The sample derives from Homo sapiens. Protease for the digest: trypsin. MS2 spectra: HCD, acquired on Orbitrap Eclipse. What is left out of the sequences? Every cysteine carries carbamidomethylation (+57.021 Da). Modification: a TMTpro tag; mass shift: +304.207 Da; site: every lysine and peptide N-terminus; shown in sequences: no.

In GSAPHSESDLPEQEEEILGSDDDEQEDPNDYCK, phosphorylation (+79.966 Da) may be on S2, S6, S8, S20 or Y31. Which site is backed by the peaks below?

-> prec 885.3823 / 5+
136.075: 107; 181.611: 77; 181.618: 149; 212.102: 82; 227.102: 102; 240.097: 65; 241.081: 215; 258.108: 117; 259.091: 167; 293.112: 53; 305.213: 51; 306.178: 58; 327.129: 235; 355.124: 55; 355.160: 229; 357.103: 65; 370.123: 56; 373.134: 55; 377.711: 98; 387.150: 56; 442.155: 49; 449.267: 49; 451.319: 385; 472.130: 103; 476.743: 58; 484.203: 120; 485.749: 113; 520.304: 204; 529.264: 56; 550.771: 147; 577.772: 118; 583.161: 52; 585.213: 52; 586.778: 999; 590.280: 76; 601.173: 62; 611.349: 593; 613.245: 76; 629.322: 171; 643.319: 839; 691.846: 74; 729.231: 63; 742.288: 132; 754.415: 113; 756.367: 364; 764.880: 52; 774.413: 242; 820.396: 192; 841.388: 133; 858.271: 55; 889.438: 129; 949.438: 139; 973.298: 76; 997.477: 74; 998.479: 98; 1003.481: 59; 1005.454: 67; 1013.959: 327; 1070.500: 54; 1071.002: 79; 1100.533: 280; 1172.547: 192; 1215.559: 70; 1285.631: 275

S20 bears the modification, and the peptide is GSAPHSESDLPEQEEEILGS[Phospho]DDDEQEDPNDYCK. Compatible with y6++ at 550.771, y3 at 774.413 and y6 at 1100.533: S20. Not compatible: Y31. b9++ at 586.778, b10++ at 643.319 and b12++ at 756.367: consistent with S20, not with S8. The signal assigned to b9++ at 586.778, b10++ at 643.319 and b12++ at 756.367 is compatible with S20 and not with S6.

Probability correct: 99%
Matched peaks: 586.778 [b9++], 643.319 [b10++], 611.349 [y2], 451.319 [y1], 756.367 [b12++], 1013.959 [b16++], 1100.533 [y6], 1285.631 [b10], 774.413 [y3], 327.129 [internal DPN], 355.160 [internal PEQ], 241.081 [internal EE-H2O], 520.304 [b3], 820.396 [b13++], 1172.547 [b9], 259.091 [internal EE], 550.771 [y6++], 949.438 [b15++], 742.288 [internal PEQEEE], 889.438 [y4], 484.203 [internal PEQE], 577.772 [b9-H2O++], 258.108 [internal EQ], 754.415 [b5], 485.749 [b7++], 136.075 [imm(Y)], 227.102 [internal PE], 377.711 [b5++], 212.102 [internal PN], 1071.002 [b17++ iso1], 613.245 [internal PEQEE], 691.846 [b11++], 1215.559 [y7], 1005.454 [b16-NH3++], 240.097 [internal EQ-H2O], 1003.481 [y5], 476.743 [b7-H2O++], 306.178 [y2++], 529.264 [b8++], 387.150 [internal EQE], 373.134 [internal DEQ], 355.124 [internal DEQ-H2O], 1070.500 [b17++], 305.213 [cleaved tag], 449.267 [b2], 442.155 [internal DPND]